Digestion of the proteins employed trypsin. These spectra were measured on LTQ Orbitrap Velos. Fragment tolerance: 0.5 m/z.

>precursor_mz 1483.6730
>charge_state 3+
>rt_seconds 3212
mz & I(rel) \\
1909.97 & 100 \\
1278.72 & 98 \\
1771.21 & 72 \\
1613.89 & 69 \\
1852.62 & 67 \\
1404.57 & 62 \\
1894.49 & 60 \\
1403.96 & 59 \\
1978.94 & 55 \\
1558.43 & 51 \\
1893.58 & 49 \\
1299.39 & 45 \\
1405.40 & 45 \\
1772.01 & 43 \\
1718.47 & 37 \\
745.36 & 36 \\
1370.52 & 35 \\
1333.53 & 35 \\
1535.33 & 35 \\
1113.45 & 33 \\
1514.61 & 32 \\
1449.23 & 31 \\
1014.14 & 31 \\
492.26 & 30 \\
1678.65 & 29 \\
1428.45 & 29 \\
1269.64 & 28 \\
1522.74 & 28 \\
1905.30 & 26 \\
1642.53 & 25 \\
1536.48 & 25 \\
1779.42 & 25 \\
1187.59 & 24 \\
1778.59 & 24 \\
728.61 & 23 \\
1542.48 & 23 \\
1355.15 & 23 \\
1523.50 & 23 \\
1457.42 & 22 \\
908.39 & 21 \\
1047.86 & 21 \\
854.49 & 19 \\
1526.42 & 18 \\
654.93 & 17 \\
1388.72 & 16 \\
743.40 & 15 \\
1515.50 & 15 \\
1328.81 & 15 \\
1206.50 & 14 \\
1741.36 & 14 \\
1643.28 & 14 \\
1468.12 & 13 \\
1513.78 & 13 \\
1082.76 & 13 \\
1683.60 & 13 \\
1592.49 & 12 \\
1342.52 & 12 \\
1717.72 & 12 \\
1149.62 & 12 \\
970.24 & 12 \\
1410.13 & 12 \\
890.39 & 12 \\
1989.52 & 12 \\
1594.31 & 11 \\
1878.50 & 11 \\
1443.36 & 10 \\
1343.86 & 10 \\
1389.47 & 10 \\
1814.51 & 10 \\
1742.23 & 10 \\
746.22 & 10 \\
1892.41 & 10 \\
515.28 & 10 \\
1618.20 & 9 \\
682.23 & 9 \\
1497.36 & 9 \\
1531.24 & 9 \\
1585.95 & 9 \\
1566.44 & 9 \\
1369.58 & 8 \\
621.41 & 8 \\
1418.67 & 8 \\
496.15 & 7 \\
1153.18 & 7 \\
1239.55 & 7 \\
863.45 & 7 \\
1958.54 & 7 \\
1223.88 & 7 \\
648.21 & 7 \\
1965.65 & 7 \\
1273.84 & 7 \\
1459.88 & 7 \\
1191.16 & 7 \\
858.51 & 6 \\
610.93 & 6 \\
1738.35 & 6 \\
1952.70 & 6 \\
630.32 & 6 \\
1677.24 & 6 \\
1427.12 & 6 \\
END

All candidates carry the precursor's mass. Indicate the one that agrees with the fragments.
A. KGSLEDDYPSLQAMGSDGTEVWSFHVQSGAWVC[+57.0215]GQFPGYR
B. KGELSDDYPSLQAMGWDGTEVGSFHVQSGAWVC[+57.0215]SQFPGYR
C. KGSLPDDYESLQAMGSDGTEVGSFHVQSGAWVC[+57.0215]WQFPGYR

Option: B; peptide: KGELSDDYPSLQAMGWDGTEVGSFHVQSGAWVC[+57.0215]SQFPGYR. Count the b and y ions that match: 23 for A, 32 for B and 16 for C.

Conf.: almost certain, 99%
Labelled peaks: 492.26: y4; 515.28: b5; 630.32: b6; 745.36: b7; 746.22: b7 iso1; 854.49: y7; 890.39: b8-H2O or b16++; 908.39: b8; 1014.14: y8; 1113.45: y9; 1187.59: b11-H2O; 1269.64: y23-H2O++; 1273.84: y34+++; 1278.72: y23++; 1299.39: y10; 1333.53: b12; 1370.52: y11; 1403.96: b26++; 1404.57: b13; 1405.40: b13 iso1; 1457.42: y26++; 1468.12: b27++; 1514.61: y13; 1515.50: y13 iso1; 1531.24: b29-H2O++; 1558.43: y28++; 1592.49: b15; 1642.53: y14; 1718.47: b32++; 1771.21: y32++; 1778.59: b16; 1779.42: b16 iso1; 1852.62: y33++; 1893.58: b17; 1894.49: b17 iso1; 1909.97: y34++